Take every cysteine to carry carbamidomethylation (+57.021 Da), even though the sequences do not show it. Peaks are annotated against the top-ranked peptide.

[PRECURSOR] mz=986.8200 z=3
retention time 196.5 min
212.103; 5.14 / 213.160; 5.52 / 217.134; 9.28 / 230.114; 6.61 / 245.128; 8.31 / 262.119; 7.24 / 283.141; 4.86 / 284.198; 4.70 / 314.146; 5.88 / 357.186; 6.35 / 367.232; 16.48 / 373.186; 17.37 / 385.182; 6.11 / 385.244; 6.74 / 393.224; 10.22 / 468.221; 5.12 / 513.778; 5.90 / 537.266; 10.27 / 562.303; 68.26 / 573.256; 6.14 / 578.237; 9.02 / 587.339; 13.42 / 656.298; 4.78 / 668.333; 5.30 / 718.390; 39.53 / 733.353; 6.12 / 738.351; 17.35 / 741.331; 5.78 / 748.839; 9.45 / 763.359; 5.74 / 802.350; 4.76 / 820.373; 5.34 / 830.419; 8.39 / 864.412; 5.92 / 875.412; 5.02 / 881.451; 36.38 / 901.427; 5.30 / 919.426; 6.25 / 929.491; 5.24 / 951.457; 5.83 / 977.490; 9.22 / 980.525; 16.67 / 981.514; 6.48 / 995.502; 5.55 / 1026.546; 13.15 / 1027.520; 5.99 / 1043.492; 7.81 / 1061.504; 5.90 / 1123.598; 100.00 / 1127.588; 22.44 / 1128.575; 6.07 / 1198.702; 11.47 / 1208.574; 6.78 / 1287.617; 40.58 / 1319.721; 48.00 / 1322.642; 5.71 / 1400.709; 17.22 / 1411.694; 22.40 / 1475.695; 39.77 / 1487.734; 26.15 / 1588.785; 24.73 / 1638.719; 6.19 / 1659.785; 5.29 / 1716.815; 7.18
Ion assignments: 587.34 y5; 830.42 y7 +NE; 929.49 y8 +V; 1026.55 y9 +P; 513.78 y9++; 1123.60 y10 +P; 562.30 y10++; 1319.72 y12 +PV; 1061.50 b10; 1208.57 b11 +F; 1043.49 b10-H2O; 283.14 int NAP; 373.19 int PFQ; 537.27 int PPVNE
Likeliest peptide: AAPFQSMQTVFN[+0.9840]MNAPVPPVNEPETLK (prob. 35%); alternatively AAPFQSMQTVFNMNAPVPPVNEPETLK selected as M+1 (prob. 30%); alternatively AAPFQSMQTVFNMN[+0.9840]APVPPVNEPETLK (prob. 25%)
Source protein: Caprin-1 (CAPRIN1, Q14444)

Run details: Biological source: Homo sapiens. Experimental condition: strain: OVISE; material: cultured cells; genotype: ARID1A mutant with tet-inducible wild-type ARID1A; treatment: vehicle (DMSO); time: 96 h; medium: RPMI 1640 with 10% fetal calf serum. Fragmentation by HCD.